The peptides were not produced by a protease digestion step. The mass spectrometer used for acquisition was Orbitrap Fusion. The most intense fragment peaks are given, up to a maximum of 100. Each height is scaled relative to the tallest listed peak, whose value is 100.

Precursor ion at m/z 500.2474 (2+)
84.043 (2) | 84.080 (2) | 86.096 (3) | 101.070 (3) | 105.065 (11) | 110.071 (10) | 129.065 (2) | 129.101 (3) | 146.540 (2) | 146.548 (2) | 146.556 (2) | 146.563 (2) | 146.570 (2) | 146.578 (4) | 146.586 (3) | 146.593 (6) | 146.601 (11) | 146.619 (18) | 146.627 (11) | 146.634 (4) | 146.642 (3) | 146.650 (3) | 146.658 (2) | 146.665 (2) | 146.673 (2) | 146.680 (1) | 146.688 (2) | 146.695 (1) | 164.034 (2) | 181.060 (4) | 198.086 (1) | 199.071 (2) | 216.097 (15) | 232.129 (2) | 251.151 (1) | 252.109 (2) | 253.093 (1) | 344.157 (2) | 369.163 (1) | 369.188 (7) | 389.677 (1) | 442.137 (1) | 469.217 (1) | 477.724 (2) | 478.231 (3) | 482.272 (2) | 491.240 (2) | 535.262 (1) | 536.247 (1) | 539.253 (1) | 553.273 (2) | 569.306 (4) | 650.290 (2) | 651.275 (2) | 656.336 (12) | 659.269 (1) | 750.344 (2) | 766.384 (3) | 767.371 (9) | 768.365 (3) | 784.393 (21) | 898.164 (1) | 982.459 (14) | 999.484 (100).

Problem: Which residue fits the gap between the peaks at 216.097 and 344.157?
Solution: Gap 128.060: glutamine (Q), residue mass 128.059.

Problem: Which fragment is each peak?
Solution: {"232.13": "y2", "369.19": "y3", "482.27": "y4", "569.31": "y5", "656.34": "y6", "784.39": "y7", "216.10": "b2", "344.16": "b3", "768.37": "b7", "766.38": "y7-H2O", "767.37": "y7-NH3", "198.09": "b2-H2O", "199.07": "b2-NH3", "750.34": "b7-H2O", "491.24": "precursor-H2O++", "999.48": "precursor", "84.04": "immonium Q-NH3", "86.10": "immonium L/I", "101.07": "immonium Q", "110.07": "immonium H"}

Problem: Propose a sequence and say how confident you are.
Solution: SQQSSIHNV
Probability correct: 99%

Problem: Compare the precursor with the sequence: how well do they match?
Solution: The mass error is +2.1 ppm, as the calculated m/z is 500.2463.

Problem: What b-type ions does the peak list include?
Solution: b2, b3 and b7.

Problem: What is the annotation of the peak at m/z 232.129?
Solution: At m/z 232.129 the ion is y2, which denotes the last 2 residues (NV), charge 1+.

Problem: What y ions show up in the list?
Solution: y2, y3, y4, y5, y6 and y7.